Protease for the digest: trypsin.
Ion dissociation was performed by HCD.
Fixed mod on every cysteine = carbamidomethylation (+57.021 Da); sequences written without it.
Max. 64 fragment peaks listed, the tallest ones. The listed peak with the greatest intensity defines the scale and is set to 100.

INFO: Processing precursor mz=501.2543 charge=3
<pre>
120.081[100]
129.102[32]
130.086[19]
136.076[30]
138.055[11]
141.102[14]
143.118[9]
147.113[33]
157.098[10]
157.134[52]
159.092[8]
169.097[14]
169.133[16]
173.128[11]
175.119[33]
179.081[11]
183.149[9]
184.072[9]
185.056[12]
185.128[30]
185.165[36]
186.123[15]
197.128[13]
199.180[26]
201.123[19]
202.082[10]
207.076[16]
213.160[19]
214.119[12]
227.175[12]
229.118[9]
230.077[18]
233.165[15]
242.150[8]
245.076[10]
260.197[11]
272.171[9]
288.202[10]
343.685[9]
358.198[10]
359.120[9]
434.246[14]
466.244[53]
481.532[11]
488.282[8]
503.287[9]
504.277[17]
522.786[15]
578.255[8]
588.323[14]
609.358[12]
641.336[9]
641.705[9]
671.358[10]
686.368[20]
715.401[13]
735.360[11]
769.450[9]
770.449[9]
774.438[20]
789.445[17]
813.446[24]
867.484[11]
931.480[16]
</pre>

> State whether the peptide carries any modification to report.
Yes, as follows: oxidation on M8.

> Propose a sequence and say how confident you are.
NDEVLPVM(+15.99)YIHR
Assignment confidence: firm

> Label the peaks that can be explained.
136.076 [imm. Y], 175.119 [y1], 202.082 [a2], 230.077 [b2], 359.120 [b3], 434.246 [y7-CH4SO 2+], 466.244 [y7 2+], 522.786 [y8 2+], 588.323 [y4], 671.358 [y5-CH4SO], 735.360 [y5], 867.484 [y7-CH4SO], 931.480 [y7]

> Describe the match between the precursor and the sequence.
Taking 501.2538 as the calculated m/z, the error equals +1.0 ppm.

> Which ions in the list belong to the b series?
b2 and b3.

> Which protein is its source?
Smad nuclear-interacting protein 1 (SNIP1, Q8TAD8), residues 266 to 277.